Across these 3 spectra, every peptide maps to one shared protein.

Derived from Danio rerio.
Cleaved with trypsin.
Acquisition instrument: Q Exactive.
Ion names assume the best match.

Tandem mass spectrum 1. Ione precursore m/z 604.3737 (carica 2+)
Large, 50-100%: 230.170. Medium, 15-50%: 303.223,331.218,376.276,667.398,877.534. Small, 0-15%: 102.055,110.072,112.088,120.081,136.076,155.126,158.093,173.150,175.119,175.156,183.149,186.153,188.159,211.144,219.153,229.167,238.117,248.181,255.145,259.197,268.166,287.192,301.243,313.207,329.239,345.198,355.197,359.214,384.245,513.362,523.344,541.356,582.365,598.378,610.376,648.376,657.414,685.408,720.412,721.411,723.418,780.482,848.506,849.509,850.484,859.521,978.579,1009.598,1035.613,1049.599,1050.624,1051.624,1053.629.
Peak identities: 376.28 -> y1 +K(tmt), 523.34 -> y2 +F, 610.38 -> y3 +S, 667.40 -> y4 +G, 780.48 -> y5 +I, 877.53 -> y6 +P, 331.22 -> b1 +(tmt)-T, 541.36 -> b3 +PI, 598.38 -> b4 +G, 685.41 -> b5 +S, 859.52 -> y6-H2O, 303.22 -> a1, 513.36 -> a3, 657.41 -> a5, 183.15 -> int(PI-CO), 211.14 -> int(PI), 268.17 -> int(PIG), 355.20 -> int(PIGS), 120.08 -> imm(F), 230.17 -> intact tag
Leading candidate: (tmt)-TPIGSFK(tmt) 99%

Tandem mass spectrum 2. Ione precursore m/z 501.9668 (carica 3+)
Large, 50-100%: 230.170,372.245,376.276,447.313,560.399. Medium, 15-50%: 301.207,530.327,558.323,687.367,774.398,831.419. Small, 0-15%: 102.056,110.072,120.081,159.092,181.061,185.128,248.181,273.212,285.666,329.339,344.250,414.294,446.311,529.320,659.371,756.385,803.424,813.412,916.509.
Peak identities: 376.28 -> y1 +K(tmt), 447.31 -> y2 +A, 560.40 -> y3 +L, 301.21 -> b1 +(tmt)-A, 372.25 -> b2 +A, 558.32 -> b3 +W, 687.37 -> b4 +E, 774.40 -> b5 +S, 831.42 -> b6 +G, 756.39 -> b5-H2O, 813.41 -> b6-H2O, 273.21 -> a1, 344.25 -> a2, 530.33 -> a3, 659.37 -> a4, 803.42 -> a6, 185.13 -> int(LA), 102.06 -> imm(E), 159.09 -> imm(W), 230.17 -> intact tag
Leading candidate: (tmt)-AAWESGILAK(tmt) 99%

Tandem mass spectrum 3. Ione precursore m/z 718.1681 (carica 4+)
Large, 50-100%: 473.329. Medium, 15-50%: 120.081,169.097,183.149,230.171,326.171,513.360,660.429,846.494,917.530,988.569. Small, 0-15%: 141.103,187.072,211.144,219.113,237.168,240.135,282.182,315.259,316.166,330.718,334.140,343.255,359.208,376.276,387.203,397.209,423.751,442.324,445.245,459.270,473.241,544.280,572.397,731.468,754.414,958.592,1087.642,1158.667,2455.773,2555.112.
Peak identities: 376.28 -> y1 +K(tmt), 473.33 -> y2 +P, 237.17 -> y2(2+), 572.40 -> y3 +V, 958.59 -> y7, 343.26 -> b1 +(tmt)-I, 442.32 -> b2 +V, 513.36 -> b3 +A, 660.43 -> b4 +F, 731.47 -> b5 +A, 846.49 -> b6 +D, 917.53 -> b7 +A, 988.57 -> b8 +A, 1087.64 -> b9 +V, 1158.67 -> b10 +A, 315.26 -> a1, 141.10 -> int(AP-CO), 169.10 -> int(AP), 183.15 -> int(PI-CO), 187.07 -> int(AD), 211.14 -> int(PI), 219.11 -> int(AF), 240.14 -> int(APA), 282.18 -> int(API), 316.17 -> int(PAF), 326.17 -> int(PID), 334.14 -> int(FAD), 387.20 -> int(APAF), 397.21 -> int(APID), 473.24 -> int(PIDF), 120.08 -> imm(F), 230.17 -> intact tag
Leading candidate: (tmt)-IVAFADAAVAPIDFPIAPAFAVPK(tmt) 99%

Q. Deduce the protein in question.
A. Acetyl-CoA acetyltransferase, mitochondrial (acat1, Q6AZA0).

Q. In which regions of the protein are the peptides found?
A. TPIGSFK (43-49), AAWESGILAK (217-226), IVAFADAAVAPIDFPIAPAFAVPK (305-328).

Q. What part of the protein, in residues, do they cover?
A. 41/420 residues (10%).